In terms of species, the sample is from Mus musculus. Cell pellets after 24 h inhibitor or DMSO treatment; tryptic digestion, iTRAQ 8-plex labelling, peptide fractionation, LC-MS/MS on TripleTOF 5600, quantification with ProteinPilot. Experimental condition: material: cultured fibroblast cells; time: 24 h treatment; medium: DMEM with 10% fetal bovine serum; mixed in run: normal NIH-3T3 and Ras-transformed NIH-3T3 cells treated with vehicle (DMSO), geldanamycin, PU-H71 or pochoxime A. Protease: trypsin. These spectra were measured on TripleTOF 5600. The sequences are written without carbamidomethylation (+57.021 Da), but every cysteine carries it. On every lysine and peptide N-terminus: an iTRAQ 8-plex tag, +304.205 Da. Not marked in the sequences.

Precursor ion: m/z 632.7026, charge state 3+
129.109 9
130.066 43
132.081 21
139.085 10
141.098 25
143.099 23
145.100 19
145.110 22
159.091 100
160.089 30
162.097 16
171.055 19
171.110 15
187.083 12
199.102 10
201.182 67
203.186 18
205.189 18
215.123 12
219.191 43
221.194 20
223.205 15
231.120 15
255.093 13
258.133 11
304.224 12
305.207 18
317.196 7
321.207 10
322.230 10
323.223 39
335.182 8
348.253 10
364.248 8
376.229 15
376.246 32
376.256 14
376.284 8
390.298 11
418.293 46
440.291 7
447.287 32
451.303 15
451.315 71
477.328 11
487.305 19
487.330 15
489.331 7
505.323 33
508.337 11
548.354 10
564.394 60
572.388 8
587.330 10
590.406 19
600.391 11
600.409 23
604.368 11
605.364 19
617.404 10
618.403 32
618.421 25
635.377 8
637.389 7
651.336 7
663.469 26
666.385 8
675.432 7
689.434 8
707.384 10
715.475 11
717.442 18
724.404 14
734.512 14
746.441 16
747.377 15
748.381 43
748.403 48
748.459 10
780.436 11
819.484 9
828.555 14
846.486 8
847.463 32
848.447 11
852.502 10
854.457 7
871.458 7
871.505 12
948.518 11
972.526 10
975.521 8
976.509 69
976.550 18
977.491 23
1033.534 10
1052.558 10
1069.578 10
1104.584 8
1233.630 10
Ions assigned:
mz,ion
451.32,y1 +K
564.39,y2 +L
663.47,y3 +V
734.51,y4 +A
376.25,b1 +A
447.29,b2 +A
748.40,b4 +WD
847.46,b5 +V
976.51,b6 +E
1233.63,b8 +WA
348.25,a1
605.36,a3
159.09,Imm-W
Sequences that fit: {"AAWDVEWAVLK": "99%"}
Modifications: only the fixed ones; Monoisotopic mass: 1895.0766 Da; Intensity explained: 28%; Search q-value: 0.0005; Source protein: Microtubule cross-linking factor 1 (Mtcl1, Q3UHU5); Protein positions: 1164-1174; Order not fixed by the main ion series: W3-D4